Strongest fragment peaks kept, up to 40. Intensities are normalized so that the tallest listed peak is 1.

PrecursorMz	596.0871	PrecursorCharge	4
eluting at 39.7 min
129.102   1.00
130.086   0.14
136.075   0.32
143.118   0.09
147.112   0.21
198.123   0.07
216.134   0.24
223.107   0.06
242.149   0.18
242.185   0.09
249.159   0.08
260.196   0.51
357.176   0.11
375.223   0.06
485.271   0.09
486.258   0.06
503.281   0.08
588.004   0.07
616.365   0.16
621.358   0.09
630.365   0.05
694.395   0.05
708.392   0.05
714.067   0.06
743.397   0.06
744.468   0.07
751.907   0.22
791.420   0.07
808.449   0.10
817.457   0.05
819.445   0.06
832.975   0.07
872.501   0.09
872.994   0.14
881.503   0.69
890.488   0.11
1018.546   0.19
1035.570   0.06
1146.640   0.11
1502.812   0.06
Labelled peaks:
129.102: y1-H2O
130.086: y1-NH3
136.075: immonium Y
147.112: y1
198.123: internal-SK-H2O
216.134: internal-SK
242.149: b3
242.185: y2-H2O
260.196: y2
357.176: internal-LQD
375.223: y3
485.271: y4-H2O
486.258: y4-NH3
503.281: y4
588.004: y15 3+
616.365: y5
714.067: y18 3+
819.445: b15 2+
832.975: y14 2+
872.501: y15-H2O 2+
872.994: y15-NH3 2+
881.503: y15 2+
1146.640: y20-H2O 2+
Proposed peptide: AGIYSKPGGYRLFVQKLQDLK
Match confidence: fairly high, 90%
Mods: none
Formula: C111H177N29O29
Error: -3.1 ppm
Backbone bonds with an ion: 9 of 20
Organism: Homo sapiens
Observed mass: 2380.319 Da
Order not shown by the fragments: A1-I3, Y4-K6, G8-Q15

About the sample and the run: Sampled organism(s): Homo sapiens. Digest: trypsin. The peptide ions were fragmented by HCD.